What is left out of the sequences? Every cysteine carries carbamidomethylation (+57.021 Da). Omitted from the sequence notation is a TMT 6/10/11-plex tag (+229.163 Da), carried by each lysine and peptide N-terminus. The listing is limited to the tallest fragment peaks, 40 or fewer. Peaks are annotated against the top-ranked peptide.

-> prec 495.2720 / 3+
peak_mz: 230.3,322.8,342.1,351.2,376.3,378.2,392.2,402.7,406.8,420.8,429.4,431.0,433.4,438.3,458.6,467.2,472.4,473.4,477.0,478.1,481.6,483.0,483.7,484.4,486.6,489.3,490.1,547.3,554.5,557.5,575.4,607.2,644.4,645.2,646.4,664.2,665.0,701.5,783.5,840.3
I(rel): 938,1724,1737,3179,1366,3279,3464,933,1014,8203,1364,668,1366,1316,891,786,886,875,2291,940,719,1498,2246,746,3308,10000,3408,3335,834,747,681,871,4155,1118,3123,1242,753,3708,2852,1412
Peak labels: 376.3 (y_1 +K) | 433.4 (y_2 +G) | 547.3 (y_4 +GG) | 644.4 (y_5 +P) | 322.8 (y_5++) | 701.5 (y_6 +G) | 351.2 (y_6++) | 477.0 (y_9++ +GGH) | 646.4 (b_5) | 783.5 (b_6 +H) | 392.2 (b_6++) | 840.3 (b_7 +G) | 420.8 (b_7++) | 472.4 (y_3-H2O) | 575.4 (y_11-H2O++) | 489.3 (p-H2O+++) | 645.2 (y_5 iso1)
First choice: SQSGGHGPGGGK
How sure: very strong, 99%
Modified residues: only the fixed ones; Precursor error: -0.2 ppm; Matched intensity: 63%; Bonds covered: 7 of 11; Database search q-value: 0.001; From protein: 26S proteasome regulatory subunit 4 (PSMC1, P62191); Termini: one end was not made by the enzyme; Residues the ladder does not order: S1-S3

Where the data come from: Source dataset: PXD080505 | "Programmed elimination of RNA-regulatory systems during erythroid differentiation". The study covers Homo sapiens and Mus musculus. Recorded for this sample: material: sorted blood reticulocytes; method: TMT multiplexed, SPS-MS3 with FAIMS; fraction: BPRP fraction 01. Digested with trypsin. The method of fragmentation was CID. Expect fragment mass errors of up to 0.5 m/z.